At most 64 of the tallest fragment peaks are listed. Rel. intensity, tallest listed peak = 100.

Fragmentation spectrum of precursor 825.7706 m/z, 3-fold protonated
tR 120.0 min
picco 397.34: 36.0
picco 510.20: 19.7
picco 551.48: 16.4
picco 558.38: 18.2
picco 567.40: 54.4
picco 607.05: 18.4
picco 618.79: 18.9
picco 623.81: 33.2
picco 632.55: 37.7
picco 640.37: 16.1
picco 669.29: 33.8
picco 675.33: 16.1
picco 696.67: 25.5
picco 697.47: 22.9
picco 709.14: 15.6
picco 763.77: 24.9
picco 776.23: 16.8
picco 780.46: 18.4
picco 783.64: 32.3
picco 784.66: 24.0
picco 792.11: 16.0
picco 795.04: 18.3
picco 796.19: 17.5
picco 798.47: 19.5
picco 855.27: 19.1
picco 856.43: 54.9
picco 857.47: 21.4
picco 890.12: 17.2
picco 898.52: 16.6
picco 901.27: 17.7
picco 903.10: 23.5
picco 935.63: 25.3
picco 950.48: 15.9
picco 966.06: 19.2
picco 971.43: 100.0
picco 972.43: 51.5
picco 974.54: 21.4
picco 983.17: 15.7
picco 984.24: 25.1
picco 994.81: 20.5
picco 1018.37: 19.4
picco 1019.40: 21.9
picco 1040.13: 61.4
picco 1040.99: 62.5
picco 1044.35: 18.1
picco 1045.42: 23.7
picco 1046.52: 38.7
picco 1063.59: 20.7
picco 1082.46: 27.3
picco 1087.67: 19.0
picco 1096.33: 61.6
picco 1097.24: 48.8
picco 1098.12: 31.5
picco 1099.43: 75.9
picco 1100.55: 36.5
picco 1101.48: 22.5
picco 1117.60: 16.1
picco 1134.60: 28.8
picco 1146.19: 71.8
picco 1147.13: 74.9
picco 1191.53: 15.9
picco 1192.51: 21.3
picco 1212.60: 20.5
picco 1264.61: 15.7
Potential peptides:
#1 QNLSK[+8.0142]EELIAELQDC[+57.0215]EGLIVR[+10.0083] - 0.99
Formula: C92[13C]12H177N23[15N]6O37S
Theoretical neutral mass: 2474.2806 Da
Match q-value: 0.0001
Source protein: D-3-phosphoglycerate dehydrogenase (PHGDH, O43175)
Protein positions: 34-54
Taxon: Homo sapiens
Measured neutral mass: 2474.290 Da
What each peak is: y3 = 397.34, y4 = 510.20, y5 = 567.40, y7 = 856.43, y8 = 971.43, y9 = 1099.43, y10 = 1212.60, y10(2+) = 607.05, b8 = 950.48, b9 = 1063.59, b10 = 1134.60, b11(2+) = 632.55, b18(2+) = 1040.13, b19(2+) = 1096.33, b20(2+) = 1146.19, y9-NH3 = 1082.46, b9-NH3 = 1046.52, b17-H2O(2+) = 974.54, b19-H2O(2+) = 1087.67, y7 M+1 = 857.47, y8 M+1 = 972.43, y9 M+1 = 1100.55

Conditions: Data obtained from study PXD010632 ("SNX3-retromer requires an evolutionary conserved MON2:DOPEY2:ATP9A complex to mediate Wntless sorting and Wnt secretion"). The biological source of the sample is Homo sapiens. Sample conditions: strain: RPE-1; material: cell lysate; extract: GFP nanotrap immunoprecipitation; silac channels: GFP (light), GFP-SNX3 (medium), GFP-SNX12 (heavy). Protease for the digest: trypsin. The instrument in this experiment was LTQ Orbitrap Velos; ions were fragmented by CID. MS2 resolution: low (0.5 m/z tolerance).